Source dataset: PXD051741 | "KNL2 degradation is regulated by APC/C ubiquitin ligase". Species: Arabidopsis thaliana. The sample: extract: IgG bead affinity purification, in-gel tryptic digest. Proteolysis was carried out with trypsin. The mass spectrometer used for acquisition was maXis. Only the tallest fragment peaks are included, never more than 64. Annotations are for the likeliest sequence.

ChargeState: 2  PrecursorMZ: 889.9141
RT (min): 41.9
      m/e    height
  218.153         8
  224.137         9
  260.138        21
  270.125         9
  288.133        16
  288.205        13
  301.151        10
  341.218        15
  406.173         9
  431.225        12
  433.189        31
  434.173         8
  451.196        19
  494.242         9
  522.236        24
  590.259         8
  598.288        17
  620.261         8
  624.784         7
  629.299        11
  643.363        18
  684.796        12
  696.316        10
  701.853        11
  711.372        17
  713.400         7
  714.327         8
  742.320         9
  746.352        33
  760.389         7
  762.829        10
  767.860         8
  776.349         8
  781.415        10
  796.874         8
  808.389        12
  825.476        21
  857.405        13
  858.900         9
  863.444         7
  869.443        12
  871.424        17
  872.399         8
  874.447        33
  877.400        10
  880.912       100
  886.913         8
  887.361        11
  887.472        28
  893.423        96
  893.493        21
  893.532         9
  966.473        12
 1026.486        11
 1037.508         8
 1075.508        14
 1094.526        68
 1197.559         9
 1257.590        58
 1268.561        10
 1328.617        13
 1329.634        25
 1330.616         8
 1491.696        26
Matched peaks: y2+ +AK = 218.153, y5+ +QDH = 598.288, y6+ +L = 711.372, y7+ +Y = 874.447, y8+ +Y = 1037.508, y9+ +G = 1094.526, y10+ +Y = 1257.590, y10++ = 629.299, y11+ +A = 1328.617, y12+ +Y = 1491.696, y12++ = 746.352, y13++ +T = 796.874, b2+ +WT = 288.133, b3+ +Y = 451.196, b4+ +A = 522.236, b6+ +YG = 742.320, y7-NH3+ = 857.405, b2-H2O+ = 270.125, b3-H2O+ = 433.189, b7-H2O+ = 887.361, a2+ = 260.138, a4+ = 494.242, a6+ = 714.327, precursor-H2O++ = 880.912
ID: WTYAYGYYLQDHAK
Probability: 0.99
Molecular formula: C86H111N19O23 | Precursor error: +2.0 ppm | Bonds covered: 10 of 13 | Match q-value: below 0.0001 | From protein: Probable E3 ubiquitin-protein ligase ARI5 (ARI5, Q8L829) | Position in protein: 428-441 | Order not fixed by the main ion series: Q10-H12, A13-K14